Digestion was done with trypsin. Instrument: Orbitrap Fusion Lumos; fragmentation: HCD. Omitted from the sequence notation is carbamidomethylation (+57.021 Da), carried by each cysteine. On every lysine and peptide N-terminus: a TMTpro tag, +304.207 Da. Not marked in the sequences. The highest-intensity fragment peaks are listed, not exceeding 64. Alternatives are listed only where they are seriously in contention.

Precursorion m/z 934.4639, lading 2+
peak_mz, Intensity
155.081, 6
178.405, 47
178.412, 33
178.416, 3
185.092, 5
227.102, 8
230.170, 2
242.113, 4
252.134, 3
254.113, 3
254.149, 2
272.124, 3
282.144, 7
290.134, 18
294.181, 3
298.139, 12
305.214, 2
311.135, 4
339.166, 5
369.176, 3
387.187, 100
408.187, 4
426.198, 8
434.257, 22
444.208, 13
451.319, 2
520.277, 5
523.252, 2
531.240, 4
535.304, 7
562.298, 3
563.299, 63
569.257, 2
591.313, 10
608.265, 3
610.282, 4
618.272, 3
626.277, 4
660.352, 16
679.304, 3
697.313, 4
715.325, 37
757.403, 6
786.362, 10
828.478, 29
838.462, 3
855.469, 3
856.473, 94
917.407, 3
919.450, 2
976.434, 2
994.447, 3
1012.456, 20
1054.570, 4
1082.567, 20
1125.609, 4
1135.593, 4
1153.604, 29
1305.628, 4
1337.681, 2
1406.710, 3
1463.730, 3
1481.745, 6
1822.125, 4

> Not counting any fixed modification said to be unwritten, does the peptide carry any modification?
Nope.

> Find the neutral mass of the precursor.
Multiplying (m/z − 1.00728) by 2 gives a neutral mass of 1866.913 Da.

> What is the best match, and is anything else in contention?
{"EEPPVPEAPSSGPPSS": 0.99}

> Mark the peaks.
290.134 is y3; 387.187 is y4; 444.208 is y5; 531.240 is y6; 618.272 is y7; 715.325 is y8; 786.362 is y9; 1012.456 is y11; 1305.628 is y14; 434.257 is b1; 563.299 is b2; 660.352 is b3; 757.403 is b4; 856.473 is b5; 1082.567 is b7; 1153.604 is b8; 1337.681 is b10; 1481.745 is b12; 272.124 is y3-H2O; 369.176 is y4-H2O; 426.198 is y5-H2O; 697.313 is y8-H2O; 994.447 is y11-H2O; 838.462 is b5-H2O; 1135.593 is b8-H2O; 1406.710 is b11-H2O; 1463.730 is b12-H2O; 535.304 is a2; 828.478 is a5; 1054.570 is a7; 1125.609 is a8; 155.081 is internal GP; 185.092 is internal PS; 227.102 is internal EP; 242.113 is internal SGP; 252.134 is internal GPP; 282.144 is internal PPS; 294.181 is internal PPV; 298.139 is internal PEA; 339.166 is internal SGPP; 520.277 is internal PPVPE; 523.252 is internal PSSGPP; 569.257 is internal PEAPSS; 591.313 is internal PPVPEA; 305.214 is intact tag

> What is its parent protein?
Tyrosine-protein phosphatase non-receptor type 23 (PTPN23, Q9H3S7), residues 1560 to 1575.

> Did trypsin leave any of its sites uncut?
No site was missed.